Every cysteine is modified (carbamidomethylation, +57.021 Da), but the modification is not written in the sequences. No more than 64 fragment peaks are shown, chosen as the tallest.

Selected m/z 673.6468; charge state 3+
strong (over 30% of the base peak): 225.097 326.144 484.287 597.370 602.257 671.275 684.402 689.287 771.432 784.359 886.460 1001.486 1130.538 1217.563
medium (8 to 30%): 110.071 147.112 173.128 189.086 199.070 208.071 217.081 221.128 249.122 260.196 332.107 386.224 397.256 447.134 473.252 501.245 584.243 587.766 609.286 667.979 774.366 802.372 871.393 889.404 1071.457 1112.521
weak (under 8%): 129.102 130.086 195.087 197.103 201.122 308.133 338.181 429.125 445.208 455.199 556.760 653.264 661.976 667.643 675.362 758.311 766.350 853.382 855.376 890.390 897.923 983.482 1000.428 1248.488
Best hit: SHTFESISEDDSSLSHLK (prob. 99%)
Chemical formula: C85H131N23O34
Theoretical neutral mass: 2017.9229 Da
Error: -2.1 ppm
Protein: PHD finger protein 19 (PHF19, Q5T6S3)
Residues: 519-536
Taxon: Homo sapiens
Fragment annotation: 147.112 y1 +K | 260.196 y2 +L | 397.256 y3 +H | 484.287 y4 +S | 597.370 y5 +L | 684.402 y6 +S | 771.432 y7 +S | 386.224 y7^2 | 886.460 y8 +D | 1001.486 y9 +D | 501.245 y9^2 | 1130.538 y10 +E | 1217.563 y11 +S | 609.286 y11^2 | 897.923 y16^2 | 225.097 b2 +SH | 326.144 b3 +T | 602.257 b5 +FE | 689.287 b6 +S | 802.372 b7 +I | 889.404 b8 +S | 445.208 b8^2 | 1248.488 b11 +EDD | 129.102 y1-H2O | 130.086 y1-NH3 | 983.482 y9-H2O | 1112.521 y10-H2O | 556.760 y10-H2O^2 | 308.133 b3-H2O | 455.199 b4-H2O | 584.243 b5-H2O | 671.275 b6-H2O | 784.359 b7-H2O | 871.393 b8-H2O | 1000.428 b9-H2O | 197.103 a2 | 667.643 precursor-H2O^3 | 667.979 precursor-NH3^3 | 173.128 internal SI-CO | 189.086 internal ES-CO | 199.070 internal ES-H2O | 201.122 internal SI | 217.081 internal ES | 221.128 internal TF-CO | 249.122 internal TF | 332.107 internal SED | 338.181 internal LSH | 447.134 internal SEDD | 110.071 immonium H

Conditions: Sample source (organism): Homo sapiens. The experiment used HCD for fragmentation.